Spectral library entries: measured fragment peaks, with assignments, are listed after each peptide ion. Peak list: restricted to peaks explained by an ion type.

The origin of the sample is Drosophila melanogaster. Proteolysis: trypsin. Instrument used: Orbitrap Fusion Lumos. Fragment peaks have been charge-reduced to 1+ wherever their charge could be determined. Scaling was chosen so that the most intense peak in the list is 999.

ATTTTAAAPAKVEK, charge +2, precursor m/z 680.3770
129.102 98 y1-H2O+
145.097 80 a2+
173.092 191 b2+
256.129 313 b3-H2O+
258.145 111 y2-H2O+
297.193 256 internal-PAK
357.177 320 b4-H2O+
375.226 142 y3+
396.262 168 internal-PAKV
458.224 193 b5-H2O+
529.258 139 b6-H2O+
671.407 872 y6+
742.451 579 y7+
813.484 992 y8+
884.520 999 y9+
985.565 817 y10+
1086.619 359 y11+
1187.668 129 y12+
Confidence in the match: confident, 99%

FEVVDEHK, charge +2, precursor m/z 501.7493
110.072 133 imm(H)
120.081 999 imm(F)
249.124 718 a2+
277.119 761 b2+
284.172 271 y2+
413.214 173 y3+
528.243 319 y4+
627.312 428 y5+
726.377 982 y6+
855.421 282 y7+
Confidence in the match: confident, 99%